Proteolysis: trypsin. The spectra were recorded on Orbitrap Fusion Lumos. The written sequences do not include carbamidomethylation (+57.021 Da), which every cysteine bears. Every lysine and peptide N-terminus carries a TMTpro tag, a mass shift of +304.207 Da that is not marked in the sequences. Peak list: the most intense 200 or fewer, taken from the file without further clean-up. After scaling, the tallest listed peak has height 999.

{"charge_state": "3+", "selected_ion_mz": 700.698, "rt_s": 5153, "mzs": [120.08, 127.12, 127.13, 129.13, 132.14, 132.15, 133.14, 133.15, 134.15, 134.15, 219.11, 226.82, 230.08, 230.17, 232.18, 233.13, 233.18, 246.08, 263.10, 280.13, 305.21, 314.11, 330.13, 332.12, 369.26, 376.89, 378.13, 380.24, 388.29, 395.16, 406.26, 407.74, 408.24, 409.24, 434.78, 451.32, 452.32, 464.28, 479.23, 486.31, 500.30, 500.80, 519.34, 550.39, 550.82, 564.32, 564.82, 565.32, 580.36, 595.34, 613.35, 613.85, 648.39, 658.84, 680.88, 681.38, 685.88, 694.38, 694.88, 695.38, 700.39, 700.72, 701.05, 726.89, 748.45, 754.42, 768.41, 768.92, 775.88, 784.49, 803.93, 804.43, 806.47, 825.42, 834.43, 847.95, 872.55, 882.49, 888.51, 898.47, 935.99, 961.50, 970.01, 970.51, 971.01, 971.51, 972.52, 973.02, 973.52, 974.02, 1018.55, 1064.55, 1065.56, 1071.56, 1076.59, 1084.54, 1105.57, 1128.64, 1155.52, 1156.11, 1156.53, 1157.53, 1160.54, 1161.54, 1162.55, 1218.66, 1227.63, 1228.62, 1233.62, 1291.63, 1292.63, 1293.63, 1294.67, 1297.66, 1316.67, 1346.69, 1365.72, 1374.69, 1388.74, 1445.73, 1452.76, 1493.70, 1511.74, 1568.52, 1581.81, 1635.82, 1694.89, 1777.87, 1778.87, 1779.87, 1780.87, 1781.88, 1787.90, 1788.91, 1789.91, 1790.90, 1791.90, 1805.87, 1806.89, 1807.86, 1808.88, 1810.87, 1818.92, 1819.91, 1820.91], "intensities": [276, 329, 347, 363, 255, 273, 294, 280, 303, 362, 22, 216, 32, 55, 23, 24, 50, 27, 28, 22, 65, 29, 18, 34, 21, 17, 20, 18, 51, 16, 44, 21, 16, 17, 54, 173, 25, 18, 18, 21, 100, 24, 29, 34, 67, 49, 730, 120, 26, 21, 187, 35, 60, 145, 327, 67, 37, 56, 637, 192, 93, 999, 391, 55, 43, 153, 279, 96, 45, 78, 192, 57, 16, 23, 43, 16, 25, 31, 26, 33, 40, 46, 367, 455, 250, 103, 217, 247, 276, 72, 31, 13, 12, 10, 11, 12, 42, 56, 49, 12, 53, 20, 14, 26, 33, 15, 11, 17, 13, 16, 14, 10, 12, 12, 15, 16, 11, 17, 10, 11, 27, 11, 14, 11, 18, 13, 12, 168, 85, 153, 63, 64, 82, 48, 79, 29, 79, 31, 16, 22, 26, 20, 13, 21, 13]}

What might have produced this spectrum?
KMMEPYFAVDNF, high, 99%

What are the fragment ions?
120.08 imm F, 127.12 tag reporter, 127.13 tag reporter, 129.13 tag reporter, 132.14 tag reporter, 132.15 tag reporter, 133.14 tag reporter, 133.15 tag reporter, 134.15 tag reporter, 134.15 tag reporter, 263.10 y2-NH3, 280.13 y2, 305.21 cleaved tag, 369.26 b1^2+, 378.13 y3-NH3, 395.16 y3, 434.78 b2^2+, 479.23 PYFA internal, 500.30 b3^2+, 500.80 b3^2+ isotope, 564.82 b4^2+, 565.32 b4^2+ isotope, 613.35 b5^2+, 613.85 b5^2+ isotope, 685.88 b6-H2O^2+, 694.88 b6^2+, 695.38 b6^2+ isotope, 768.41 b7^2+, 768.92 b7^2+ isotope, 803.93 b8^2+, 804.43 b8^2+ isotope, 1128.64 b4

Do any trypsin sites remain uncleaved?
1 missed: after K1.

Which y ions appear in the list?
y2 and y3.

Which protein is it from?
Putative lysophosphatidic acid acyltransferase (Bd1844, Q6MM04), residues 234 to 245.